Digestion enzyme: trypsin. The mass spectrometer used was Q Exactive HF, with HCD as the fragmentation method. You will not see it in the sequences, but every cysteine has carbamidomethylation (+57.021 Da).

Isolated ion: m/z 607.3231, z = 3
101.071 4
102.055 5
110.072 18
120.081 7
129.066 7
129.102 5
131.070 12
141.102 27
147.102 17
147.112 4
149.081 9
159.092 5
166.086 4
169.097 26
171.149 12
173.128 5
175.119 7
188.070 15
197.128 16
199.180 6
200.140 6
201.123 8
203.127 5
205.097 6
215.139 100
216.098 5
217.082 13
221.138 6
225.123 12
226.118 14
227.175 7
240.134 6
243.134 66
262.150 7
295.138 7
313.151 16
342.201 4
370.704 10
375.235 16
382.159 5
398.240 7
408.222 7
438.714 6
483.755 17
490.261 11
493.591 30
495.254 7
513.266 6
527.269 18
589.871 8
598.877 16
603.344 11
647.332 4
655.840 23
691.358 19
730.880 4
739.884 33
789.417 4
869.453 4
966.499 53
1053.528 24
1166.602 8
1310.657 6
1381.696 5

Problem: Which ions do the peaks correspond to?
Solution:
m/z 175.12: y1
m/z 262.15: y2
m/z 375.24: y3
m/z 490.26: y4
m/z 603.34: y5
m/z 370.70: y6^2
m/z 869.45: y7
m/z 966.50: y8
m/z 483.76: y8^2
m/z 1053.53: y9
m/z 527.27: y9^2
m/z 1166.60: y10
m/z 1310.66: y12
m/z 655.84: y12^2
m/z 1381.70: y13
m/z 691.36: y13^2
m/z 739.88: y14^2
m/z 493.59: y14^3
m/z 789.42: y15^2
m/z 243.13: b2
m/z 342.20: b3
m/z 647.33: y12-17^2
m/z 730.88: y14-18^2
m/z 225.12: b2-18
m/z 102.06: a1
m/z 215.14: a2
m/z 101.07: internal AG-28
m/z 129.07: internal AG
m/z 141.10: internal PA-28
m/z 169.10: internal PA
m/z 173.13: internal SL-28
m/z 197.13: internal VP
m/z 201.12: internal SL
m/z 216.10: internal AGS
m/z 226.12: internal PAG
m/z 313.15: internal PAGS
m/z 513.27: internal PAGSLS
m/z 110.07: H immonium

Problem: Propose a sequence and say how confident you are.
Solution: EIVPAGSLSPEHLDISR
How sure: 0.99